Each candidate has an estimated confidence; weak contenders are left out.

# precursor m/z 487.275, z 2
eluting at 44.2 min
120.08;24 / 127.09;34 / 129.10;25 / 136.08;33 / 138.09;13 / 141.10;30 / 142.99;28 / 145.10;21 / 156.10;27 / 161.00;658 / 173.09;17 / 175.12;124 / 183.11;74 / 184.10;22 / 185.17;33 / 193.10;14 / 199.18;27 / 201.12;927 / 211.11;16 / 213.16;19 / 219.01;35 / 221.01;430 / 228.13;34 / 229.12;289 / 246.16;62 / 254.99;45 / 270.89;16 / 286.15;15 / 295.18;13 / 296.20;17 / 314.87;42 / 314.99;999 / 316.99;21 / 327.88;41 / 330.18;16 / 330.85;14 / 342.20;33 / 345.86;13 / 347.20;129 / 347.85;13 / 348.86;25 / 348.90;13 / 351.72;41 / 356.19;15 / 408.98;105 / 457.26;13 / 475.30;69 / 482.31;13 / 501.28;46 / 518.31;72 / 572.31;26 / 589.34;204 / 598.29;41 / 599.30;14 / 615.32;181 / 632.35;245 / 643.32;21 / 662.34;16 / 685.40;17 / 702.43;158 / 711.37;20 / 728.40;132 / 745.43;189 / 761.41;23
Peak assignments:
175.12 → y1
246.16 → y2
347.20 → y3
518.31 → y4
632.35 → y5
745.43 → y6
229.12 → b2
342.20 → b3
330.18 → y3-17
501.28 → y4-17
615.32 → y5-17
211.11 → b2-18
711.37 → b6-17
201.12 → a2
145.10 → int TA-28
173.09 → int TA
228.13 → int LN
286.15 → int NK[+43.0058]
Top candidate: DLLNK[+43.0058]TAR
P(correct): 85%
Other candidates: something else, 15%
Modified residues: carbamylation on K5
Chemical formula: C40H72N14O14
Calculated monoisotopic mass: 972.5352 Da
Share of listed intensity explained: 40%
Protein match: glutamine--tRNA ligase (PTSG_02371, F2U204)
Location: 561-568
Measured neutral mass: 972.535 Da

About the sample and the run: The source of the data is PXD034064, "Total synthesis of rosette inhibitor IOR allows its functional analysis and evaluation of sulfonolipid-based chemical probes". The study examines the function and protein binding partners of the bacterial sulfonolipid IOR-1A, an inhibitor of rosette formation in the choanoflagellate Salpingoeca rosetta. Synthetic photoaffinity IOR probes were applied to live cells or lysates of S. rosetta and of the bacteria Algoriphagus machipongonensis and Echinicola pacifica. After UV crosslinking, probe-bound proteins were enriched and identified by chemical proteomics. The proteins had been digested by trypsin.